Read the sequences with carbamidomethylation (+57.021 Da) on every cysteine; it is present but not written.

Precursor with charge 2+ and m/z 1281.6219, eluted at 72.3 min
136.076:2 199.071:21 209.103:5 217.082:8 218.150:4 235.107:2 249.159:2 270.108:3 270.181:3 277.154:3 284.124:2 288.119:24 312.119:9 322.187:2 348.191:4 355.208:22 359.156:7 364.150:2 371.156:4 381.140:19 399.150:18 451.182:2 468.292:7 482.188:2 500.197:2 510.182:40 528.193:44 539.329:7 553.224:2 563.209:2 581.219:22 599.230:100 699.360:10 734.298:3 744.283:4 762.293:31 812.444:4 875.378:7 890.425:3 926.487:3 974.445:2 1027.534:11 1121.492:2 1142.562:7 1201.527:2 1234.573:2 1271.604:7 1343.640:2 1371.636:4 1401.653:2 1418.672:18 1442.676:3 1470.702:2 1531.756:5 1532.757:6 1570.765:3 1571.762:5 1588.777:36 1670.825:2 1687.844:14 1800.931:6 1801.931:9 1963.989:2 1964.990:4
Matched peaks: y2+ 218.150 | y3+ 355.208 | y4+ 468.292 | y5+ 539.329 | y6+ 699.360 | y7+ 812.444 | y8+ 926.487 | y9+ 1027.534 | y10+ 1142.562 | y11+ 1271.604 | y12+ 1418.672 | y13+ 1531.756 | y14+ 1588.777 | y15+ 1687.844 | y16+ 1800.931 | y17+ 1963.989 | b3+ 312.119 | b4+ 399.150 | b5+ 528.193 | b6+ 599.230 | b7+ 762.293 | b8+ 875.378 | b9+ 974.445 | y12-NH3+ 1401.653 | y14-H2O+ 1570.765 | y14-NH3+ 1571.762 | y15-NH3+ 1670.825 | b4-H2O+ 381.140 | b5-H2O+ 510.182 | b6-H2O+ 581.219 | b7-H2O+ 744.283 | a3+ 284.124 | a4+ 371.156 | a5+ 500.197 | a7+ 734.298 | internal SE-H2O 199.071 | internal HA 209.103 | internal SE 217.082 | internal AY 235.107 | internal YL-CO 249.159 | internal EAS-H2O 270.108 | internal LVG 270.181 | internal YL 277.154 | internal EAS 288.119 | internal AIH 322.187 | internal AYL 348.191 | internal ASEA 359.156 | internal EAY 364.150 | internal SEAY 451.182 | Imm-Y 136.076 | y13+ 13C 1532.757 | y16+ 13C 1801.931 | y17+ 13C 1964.990
Possible sequences:
1. (pyro)-QEASEAYLVGLFEDTNLCAIHAK: near certain
Formula: C113H172N28O38S
Error: +7.2 ppm
Bond coverage: 19 of 22

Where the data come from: Biological source: Homo sapiens. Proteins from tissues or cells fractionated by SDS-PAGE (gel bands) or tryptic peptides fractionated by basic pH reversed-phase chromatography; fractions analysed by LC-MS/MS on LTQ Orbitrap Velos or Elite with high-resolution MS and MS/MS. Conditions of this sample: clinical group: histologically normal; time: fetal; material: testis; extract: basic reversed-phase peptide fractionation; method: basic reversed-phase fractionation, LTQ Orbitrap Elite; fraction: 11. Fragment ions were generated by HCD.